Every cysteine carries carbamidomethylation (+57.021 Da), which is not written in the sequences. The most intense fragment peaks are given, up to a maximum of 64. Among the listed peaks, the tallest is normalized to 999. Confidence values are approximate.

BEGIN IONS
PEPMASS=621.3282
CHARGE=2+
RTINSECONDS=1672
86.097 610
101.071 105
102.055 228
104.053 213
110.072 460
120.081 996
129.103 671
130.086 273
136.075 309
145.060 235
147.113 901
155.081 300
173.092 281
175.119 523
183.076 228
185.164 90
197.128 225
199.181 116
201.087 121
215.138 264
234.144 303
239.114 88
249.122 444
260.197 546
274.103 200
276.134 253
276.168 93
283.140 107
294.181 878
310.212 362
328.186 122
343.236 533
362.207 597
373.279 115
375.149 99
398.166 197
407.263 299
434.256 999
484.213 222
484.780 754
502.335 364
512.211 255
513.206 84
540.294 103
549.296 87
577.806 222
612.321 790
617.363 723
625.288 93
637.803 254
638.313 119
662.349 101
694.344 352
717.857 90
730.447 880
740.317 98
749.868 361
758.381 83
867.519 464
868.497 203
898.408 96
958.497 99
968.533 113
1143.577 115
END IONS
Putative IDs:
  SGETHLDTLLR (99%)
Molecular formula: C52H88N16O19; Calculated mass: 1240.6412 Da; Protein match: Aminopeptidase (PSYICH_LOCUS6241, A0A9P0CUU5); Location: 749-759; Observed mass: 1240.642 Da; Order not shown by the fragments: T8-L10
Ions assigned: Imm-L/I (86.097), Imm-E (102.055), Imm-H (110.072), b2+ (145.060), y1+ (175.119), b3+ (274.103), b4+ (375.149), y7++ (434.256), a5+ (484.213), y8++ (484.780), y4+ (502.335), b5+ (512.211), y9-H2O++ (540.294), y9++ (549.296), y10++ (577.806), precursor-H2O++ (612.321), y5+ (617.363), b6+ (625.288), y6+ (730.447), b7+ (740.317), y7+ (867.519)

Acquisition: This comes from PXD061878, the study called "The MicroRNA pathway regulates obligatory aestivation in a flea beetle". The sample is from Psylliodes chrysocephalus. Conditions of this sample: material: whole body, adult females (pool of 4). Proteins were proteolysed with trypsin. The measurements used Q Exactive as the mass spectrometer and HCD for fragmentation.